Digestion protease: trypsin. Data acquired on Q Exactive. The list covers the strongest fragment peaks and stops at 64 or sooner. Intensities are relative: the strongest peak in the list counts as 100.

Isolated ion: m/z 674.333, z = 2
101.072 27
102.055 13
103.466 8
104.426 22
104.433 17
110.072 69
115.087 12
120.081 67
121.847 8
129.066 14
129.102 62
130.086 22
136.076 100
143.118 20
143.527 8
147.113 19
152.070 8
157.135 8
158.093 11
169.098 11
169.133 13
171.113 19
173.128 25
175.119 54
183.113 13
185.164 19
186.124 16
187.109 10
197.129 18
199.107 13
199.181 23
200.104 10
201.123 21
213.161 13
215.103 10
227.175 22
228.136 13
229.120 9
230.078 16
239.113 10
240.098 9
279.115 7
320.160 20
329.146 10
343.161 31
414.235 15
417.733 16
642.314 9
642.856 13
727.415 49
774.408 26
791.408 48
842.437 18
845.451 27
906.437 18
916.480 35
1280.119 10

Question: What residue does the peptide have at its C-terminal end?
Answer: R (arginine).

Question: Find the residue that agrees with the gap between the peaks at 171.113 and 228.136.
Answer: gap=57.023; residue=glycine (G); residue mass=57.021

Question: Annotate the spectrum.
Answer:
- 175.119: y1 +R
- 791.408: y7
- 906.437: y8 +D
- 171.113: b2 +LG
- 228.136: b3 +G
- 343.161: b4 +D
- 158.093: y1-NH3
- 727.415: y7-CH4SO
- 842.437: y8-CH4SO
- 143.118: a2

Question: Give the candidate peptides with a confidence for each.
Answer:
1. LGGDVDPAM(+15.99)LTSR 0.99

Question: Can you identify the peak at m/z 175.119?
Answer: The peak at m/z 175.119 is the ion y1, which here means the last residue (R), charge 1+.

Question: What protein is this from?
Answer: Sigma E factor negative regulatory protein ResB (L490_3526, A0ABR4RJD7), residues 216 to 228.